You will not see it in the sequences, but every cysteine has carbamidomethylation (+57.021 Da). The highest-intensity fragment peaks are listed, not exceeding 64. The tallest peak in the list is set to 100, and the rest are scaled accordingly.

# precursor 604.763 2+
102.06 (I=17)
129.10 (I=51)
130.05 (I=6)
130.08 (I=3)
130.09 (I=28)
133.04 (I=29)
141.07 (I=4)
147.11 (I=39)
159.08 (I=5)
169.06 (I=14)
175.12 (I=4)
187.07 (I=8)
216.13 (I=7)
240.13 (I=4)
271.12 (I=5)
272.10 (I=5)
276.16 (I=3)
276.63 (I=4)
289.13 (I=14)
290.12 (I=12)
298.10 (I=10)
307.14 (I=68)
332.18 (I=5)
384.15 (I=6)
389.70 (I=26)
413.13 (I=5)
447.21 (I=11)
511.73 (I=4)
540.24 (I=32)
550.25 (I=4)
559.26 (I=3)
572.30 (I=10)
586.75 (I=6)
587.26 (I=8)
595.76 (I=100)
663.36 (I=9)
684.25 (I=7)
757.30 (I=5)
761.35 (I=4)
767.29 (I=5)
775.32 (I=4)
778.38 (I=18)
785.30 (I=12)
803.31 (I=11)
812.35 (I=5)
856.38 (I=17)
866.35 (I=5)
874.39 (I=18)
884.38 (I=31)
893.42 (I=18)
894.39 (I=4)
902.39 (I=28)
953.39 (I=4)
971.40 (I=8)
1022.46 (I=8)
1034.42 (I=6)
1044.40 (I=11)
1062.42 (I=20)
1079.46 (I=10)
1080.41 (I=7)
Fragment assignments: y(1) = 147.11; y(2) = 307.14; y(5) = 663.36; y(5)^2 = 332.18; y(6) = 778.38; y(6)^2 = 389.70; y(7) = 893.42; y(7)^2 = 447.21; y(8) = 1022.46; y(8)^2 = 511.73; y(9) = 1079.46; y(9)^2 = 540.24; b(2) = 187.07; b(7) = 803.31; b(8) = 902.39; b(9) = 1062.42; y(1)-H2O = 129.10; y(1)-NH3 = 130.09; y(2)-H2O = 289.13; y(2)-NH3 = 290.12; y(6)-NH3 = 761.35; b(2)-H2O = 169.06; b(3)-H2O = 298.10; b(4)-H2O = 413.13; b(6)-H2O = 684.25; b(7)-H2O = 785.30; b(8)-H2O = 884.38; b(9)-H2O = 1044.40; a(1) = 102.06; a(2) = 159.08; a(7) = 775.32; a(8) = 874.39; a(9) = 1034.42; p-H2O^2 = 595.76; imm. C(cam) = 133.04
Assignment: EGEDDRTVCK, near certain
Modified residues: only the fixed ones
Chemical formula: C46H77N15O21S
Share of listed intensity explained: 83%
Bonds covered: 8 of 9
From protein: Clusterin (Clu, Q06890)
Residues: 276-285
Taxon: Mus musculus

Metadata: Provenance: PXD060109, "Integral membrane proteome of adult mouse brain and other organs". The specimen is from Mus musculus. The sample: genotype: wild type; material: lung; extract: integral membrane fraction (carbonate-extracted); time: adult. Proteolytic enzyme: trypsin.